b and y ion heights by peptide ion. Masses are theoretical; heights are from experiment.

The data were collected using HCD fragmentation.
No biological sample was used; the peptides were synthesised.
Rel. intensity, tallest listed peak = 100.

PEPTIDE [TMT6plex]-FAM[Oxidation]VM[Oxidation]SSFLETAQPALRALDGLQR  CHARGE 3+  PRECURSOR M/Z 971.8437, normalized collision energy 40
<pre>
175.119  28 <y1>
303.178  3 <y2>
377.239  26 <b1>
416.262  2 <y3>
448.276  25 <b2>
473.283  100 <y4>
588.310  5 <y5>
595.311  8 <b3>
605.357  6 <y11(2+)>
669.386  2 <y12(2+)>
694.380  6 <b4>
701.394  3 <y6>
704.905  7 <y13(2+)>
755.428  10 <y14(2+)>
772.431  9 <y7>
876.492  2 <y16(2+)>
950.026  5 <y17(2+)>
993.542  8 <y18(2+)>
1015.479  2 <b7>
1037.058  5 <y19(2+)>
1107.068  3 <b18(2+)>
1163.610  2 <b19(2+)>
1209.706  2 <y11>
1306.177  2 <b22(2+)>
</pre>

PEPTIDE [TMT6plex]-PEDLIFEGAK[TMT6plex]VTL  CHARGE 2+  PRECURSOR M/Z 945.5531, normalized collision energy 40
<pre>
456.266  22 <b2>
571.292  100 <b3>
684.377  49 <b4>
689.476  10 <y4>
779.948  44 <b10(2+)>
797.461  31 <b5>
817.534  16 <y6>
829.482  11 <b11(2+)>
944.529  20 <b6>
946.577  7 <y7>
1073.572  15 <b7>
1093.646  14 <y8>
1130.593  8 <b8>
1201.630  8 <b9>
1206.729  7 <y9>
1319.814  6 <y10>
</pre>

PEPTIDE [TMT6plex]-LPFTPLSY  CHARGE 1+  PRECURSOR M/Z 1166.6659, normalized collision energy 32
<pre>
269.113  6 <y2>
343.254  100 <b1>
382.197  2 <y3>
440.307  9 <b2>
479.250  48 <y4>
580.298  14 <y5>
587.375  41 <b3>
688.423  92 <b4>
785.476  1 <b5>
824.419  30 <y7>
898.560  14 <b6>
985.592  11 <b7>
</pre>

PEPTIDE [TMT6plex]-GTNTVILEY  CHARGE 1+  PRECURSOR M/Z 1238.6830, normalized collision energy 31
<pre>
287.192  4 <b1>
388.239  6 <b2>
502.282  15 <b3>
603.330  54 <b4>
702.398  100 <b5>
815.482  87 <b6>
928.567  43 <b7>
1057.609  37 <b8>
</pre>

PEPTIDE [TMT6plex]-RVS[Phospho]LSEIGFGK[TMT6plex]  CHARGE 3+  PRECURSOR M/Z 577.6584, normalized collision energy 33
<pre>
193.639  4 <b1(2+)>
290.686  6 <y3(2+)>
326.673  10 <b3(2+)>
375.739  3 <y5(2+)>
376.276  16 <y1>
383.215  3 <b4(2+)>
426.731  12 <b5(2+)>
433.297  49 <y2>
491.252  47 <b6(2+)>
547.794  49 <b7(2+)>
576.305  17 <b8(2+)>
580.366  31 <y3>
637.387  100 <y4>
649.839  7 <b9(2+)>
750.471  28 <y5>
879.514  14 <y6>
966.546  9 <y7>
1079.630  3 <y8>
</pre>

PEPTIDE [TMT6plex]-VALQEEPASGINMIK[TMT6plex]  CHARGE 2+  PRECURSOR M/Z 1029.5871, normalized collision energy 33
<pre>
329.239  60 <b1>
376.276  100 <y1>
400.276  64 <b2>
489.360  30 <y2>
513.360  53 <b3>
580.339  5 <y9(2+)>
620.400  18 <y3>
641.418  42 <b4>
734.443  30 <y4>
770.461  49 <b5>
847.527  7 <y5>
899.504  88 <b6>
904.549  20 <y6>
991.581  18 <y7>
996.556  7 <b7>
1062.618  7 <y8>
1067.593  11 <b8>
1154.625  7 <b9>
1159.671  65 <y9>
1211.647  7 <b10>
1288.713  15 <y10>
1324.731  8 <b11>
1417.756  12 <y11>
1438.774  6 <b12>
1545.814  10 <y12>
1569.814  4 <b13>
1658.898  4 <y13>
1682.898  4 <b14>
1729.936  5 <y14>
</pre>

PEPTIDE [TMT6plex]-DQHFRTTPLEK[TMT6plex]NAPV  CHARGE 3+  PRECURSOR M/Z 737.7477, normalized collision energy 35
<pre>
215.139  100 <y2>
305.661  14 <b3(2+)>
345.197  95 <b1>
379.195  6 <b4(2+)>
457.246  21 <b5(2+)>
473.256  23 <b2>
507.770  8 <b6(2+)>
548.832  13 <y8(2+)>
558.293  17 <b7(2+)>
599.356  12 <y9(2+)>
610.315  33 <b3>
663.362  8 <b9(2+)>
727.883  41 <b10(2+)>
757.477  22 <y5>
801.464  9 <y12(2+)>
869.994  15 <y13(2+)>
934.023  56 <y14(2+)>
963.534  18 <b12(2+)>
999.052  14 <b13(2+)>
1096.656  27 <y8>
1197.704  8 <y9>
1298.752  10 <y10>
</pre>

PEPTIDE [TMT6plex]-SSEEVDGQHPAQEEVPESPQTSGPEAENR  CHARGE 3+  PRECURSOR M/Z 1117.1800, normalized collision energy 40
<pre>
175.119  11 <y1>
289.162  17 <y2>
317.202  9 <b1>
404.234  7 <b2>
418.204  4 <y3>
489.242  20 <y4>
533.277  17 <b3>
599.781  26 <b9(2+)>
648.307  9 <b10(2+)>
662.319  45 <b4>
683.825  14 <b11(2+)>
715.337  10 <y6>
747.855  11 <b12(2+)>
761.388  31 <b5>
772.358  16 <y7>
812.376  14 <b13(2+)>
859.390  14 <y8>
876.415  70 <b6>
876.897  21 <b14(2+)>
926.432  6 <b15(2+)>
933.436  30 <b7>
960.438  52 <y9>
992.448  2 <y18(2+)>
1061.495  100 <b8>
1088.497  4 <y10>
1185.549  30 <y11>
1198.554  33 <b9>
1272.582  25 <y12>
1401.624  7 <y13>
1498.677  91 <y14>
1597.745  12 <y15>
1726.788  5 <y16>
1855.830  3 <y17>
1983.889  2 <y18>
</pre>